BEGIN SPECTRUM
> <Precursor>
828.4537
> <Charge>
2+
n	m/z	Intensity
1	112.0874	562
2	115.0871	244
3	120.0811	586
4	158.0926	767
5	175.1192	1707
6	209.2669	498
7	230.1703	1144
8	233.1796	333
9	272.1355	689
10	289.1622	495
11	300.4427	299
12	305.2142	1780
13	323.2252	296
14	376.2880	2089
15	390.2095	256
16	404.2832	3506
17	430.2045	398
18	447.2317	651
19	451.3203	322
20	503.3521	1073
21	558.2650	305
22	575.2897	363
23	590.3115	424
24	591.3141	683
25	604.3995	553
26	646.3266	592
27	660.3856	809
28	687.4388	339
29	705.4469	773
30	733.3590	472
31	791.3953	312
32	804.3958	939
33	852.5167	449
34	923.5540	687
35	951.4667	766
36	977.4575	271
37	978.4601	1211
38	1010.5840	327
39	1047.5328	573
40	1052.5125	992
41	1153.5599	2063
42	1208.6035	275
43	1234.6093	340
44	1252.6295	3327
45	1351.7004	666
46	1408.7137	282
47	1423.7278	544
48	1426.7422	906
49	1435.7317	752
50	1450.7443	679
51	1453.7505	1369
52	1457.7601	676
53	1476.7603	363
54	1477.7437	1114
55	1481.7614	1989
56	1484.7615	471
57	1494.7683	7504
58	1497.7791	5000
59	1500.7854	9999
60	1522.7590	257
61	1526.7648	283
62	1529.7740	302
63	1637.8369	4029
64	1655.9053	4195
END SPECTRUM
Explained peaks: 175.12 y1, 289.16 y3, 390.21 y4, 447.23 y5, 575.29 y6, 646.33 y7, 733.36 y8, 804.40 y9, 951.47 y10, 1052.51 y11, 1153.56 y12, 1252.63 y13, 404.28 b1, 503.35 b2, 604.40 b3, 705.45 b4, 852.52 b5, 923.55 b6, 1010.58 b7, 158.09 y1-NH3, 272.14 y3-NH3, 430.20 y5-NH3, 558.27 y6-NH3, 1234.61 y13-H2O, 687.44 b4-H2O, 376.29 a1, 1655.91 p, 112.09 imm. R-NH3, 120.08 imm. F, 305.21 cleaved tag
Candidate peptides: {"[+304.2071]-VVTTFASAQGTGGR": "99%"}
Modifications: a TMTpro tag on the N-terminus
Formula: C65[13C]7H119N19[15N]2O23
Matched intensity: 42%
Backbone bonds with an ion: 12 of 13
From protein: Protein 4.2 (EPB42, P16452)
Residues: 288-301
Precursor neutral mass: 1654.893 Da

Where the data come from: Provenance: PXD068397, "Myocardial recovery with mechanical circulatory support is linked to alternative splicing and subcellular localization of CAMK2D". The biological source of the sample is Homo sapiens. The digesting enzyme was trypsin. Note that the instrument was Q Exactive HF-X. The peak lists were processed by MaxQuant, which moves fragments of known charge to their 1+ m/z.